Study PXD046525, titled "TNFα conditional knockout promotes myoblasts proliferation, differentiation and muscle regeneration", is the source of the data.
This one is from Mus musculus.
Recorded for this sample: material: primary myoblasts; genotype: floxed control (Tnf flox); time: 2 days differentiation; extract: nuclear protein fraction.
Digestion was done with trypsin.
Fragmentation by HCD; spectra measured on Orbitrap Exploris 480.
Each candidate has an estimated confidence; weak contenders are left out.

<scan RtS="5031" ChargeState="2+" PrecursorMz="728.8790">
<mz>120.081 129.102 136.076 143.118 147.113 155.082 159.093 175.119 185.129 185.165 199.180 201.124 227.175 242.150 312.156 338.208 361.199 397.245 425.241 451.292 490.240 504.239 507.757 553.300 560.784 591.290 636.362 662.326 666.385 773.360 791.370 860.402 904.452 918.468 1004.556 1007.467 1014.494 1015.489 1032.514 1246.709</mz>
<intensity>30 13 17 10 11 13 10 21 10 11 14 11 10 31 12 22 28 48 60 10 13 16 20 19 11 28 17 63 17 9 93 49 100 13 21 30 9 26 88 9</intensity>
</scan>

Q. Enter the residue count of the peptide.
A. Residues: 12.

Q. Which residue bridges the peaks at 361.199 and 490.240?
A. The difference is 129.041, which corresponds to glutamate (E), residue mass 129.043.

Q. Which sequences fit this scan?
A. (-17.03)-QSLIQLEATEWR
ID confidence: very strong

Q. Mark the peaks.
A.
y1: 175.119
y2: 361.199
y3: 490.240
y4: 591.290
y5: 662.326
y6: 791.370
y7: 904.452
y8: 1032.514
b3: 312.156
b4: 425.241
b5: 553.300
b6: 666.385
y6-H2O: 773.360
y8-H2O: 1014.494
y8-NH3: 1015.489
y8-H2O(2+): 507.757
a4: 397.245
internal LI-CO: 199.180
internal SL: 201.124
internal LI: 227.175
internal IQ: 242.150
imm(W): 159.093

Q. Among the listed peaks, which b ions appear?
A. b3, b4, b5 and b6.